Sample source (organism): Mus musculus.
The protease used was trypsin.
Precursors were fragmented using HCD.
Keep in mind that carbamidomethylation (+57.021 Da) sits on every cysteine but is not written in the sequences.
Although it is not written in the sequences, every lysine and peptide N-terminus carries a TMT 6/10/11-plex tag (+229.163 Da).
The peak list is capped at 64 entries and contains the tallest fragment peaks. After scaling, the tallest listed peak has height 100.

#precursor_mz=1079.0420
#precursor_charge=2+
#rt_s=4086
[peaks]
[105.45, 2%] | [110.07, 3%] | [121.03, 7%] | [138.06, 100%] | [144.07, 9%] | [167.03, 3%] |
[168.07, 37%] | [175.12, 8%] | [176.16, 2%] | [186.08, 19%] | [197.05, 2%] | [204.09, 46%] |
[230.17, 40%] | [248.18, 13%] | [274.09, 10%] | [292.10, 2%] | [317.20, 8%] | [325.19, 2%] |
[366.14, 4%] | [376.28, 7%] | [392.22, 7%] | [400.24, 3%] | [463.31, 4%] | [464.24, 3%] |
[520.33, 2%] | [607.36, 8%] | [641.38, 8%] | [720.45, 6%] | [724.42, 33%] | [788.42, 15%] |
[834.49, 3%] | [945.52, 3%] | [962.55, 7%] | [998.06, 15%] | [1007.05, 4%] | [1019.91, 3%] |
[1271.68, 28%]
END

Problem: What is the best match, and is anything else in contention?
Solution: SM[Oxidation]LQT[Phospho]PPDQNLSGSK - 0.99

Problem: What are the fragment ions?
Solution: 230.17 = intact tag | 317.20 = b1 | 376.28 = y1 | 400.24 = b2-CH4SO | 463.31 = y2 | 464.24 = b2 | 520.33 = y3 | 607.36 = y4 | 641.38 = b4-CH4SO | 720.45 = y5 | 788.42 = b5-H3PO4 | 834.49 = y6 | 945.52 = y7-NH3 | 962.55 = y7 | 1271.68 = y10

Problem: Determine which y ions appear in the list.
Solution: y1, y2, y3, y4, y5, y6, y7 and y10.

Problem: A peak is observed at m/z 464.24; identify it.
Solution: The ion b2 gives the peak at m/z 464.24; it corresponds to the first 2 residues (SM), charge 1+.